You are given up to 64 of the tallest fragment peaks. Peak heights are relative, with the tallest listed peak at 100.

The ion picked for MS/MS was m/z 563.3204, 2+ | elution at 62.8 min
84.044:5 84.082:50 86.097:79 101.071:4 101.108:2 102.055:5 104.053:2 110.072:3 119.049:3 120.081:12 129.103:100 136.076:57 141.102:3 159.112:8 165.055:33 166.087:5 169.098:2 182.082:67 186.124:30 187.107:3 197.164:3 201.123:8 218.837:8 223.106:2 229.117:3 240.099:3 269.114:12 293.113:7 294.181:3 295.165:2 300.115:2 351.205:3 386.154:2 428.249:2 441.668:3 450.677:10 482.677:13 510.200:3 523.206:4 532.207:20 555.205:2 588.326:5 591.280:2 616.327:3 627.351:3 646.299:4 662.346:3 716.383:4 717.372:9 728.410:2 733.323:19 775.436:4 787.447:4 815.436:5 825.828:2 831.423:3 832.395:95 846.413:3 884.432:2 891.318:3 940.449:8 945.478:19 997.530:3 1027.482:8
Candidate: KLQEYLGKF
Reliability: secure
Precursor error: +2.9 ppm; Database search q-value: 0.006; Organism: Homo sapiens
Identified fragments:
ion	m/z
imm. E-H2O	84.044
imm. K-NH3	84.082
imm. L/I	86.097
imm. Q	101.071
a1	101.108
imm. E	102.055
imm. F	120.081
imm. Y	136.076
y1	166.087
y2	294.181
y3	351.205
y5	627.351
b5	662.346
b6	775.436
b7-NH3	815.436
y8	997.530

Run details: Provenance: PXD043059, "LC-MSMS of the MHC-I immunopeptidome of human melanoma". Organism(s): Homo sapiens. Conditions of this sample: extract: MHC class I immunoprecipitated peptides. Sample preparation did not include digestion with a protease. Measurements were performed with orbitrap as the instrument.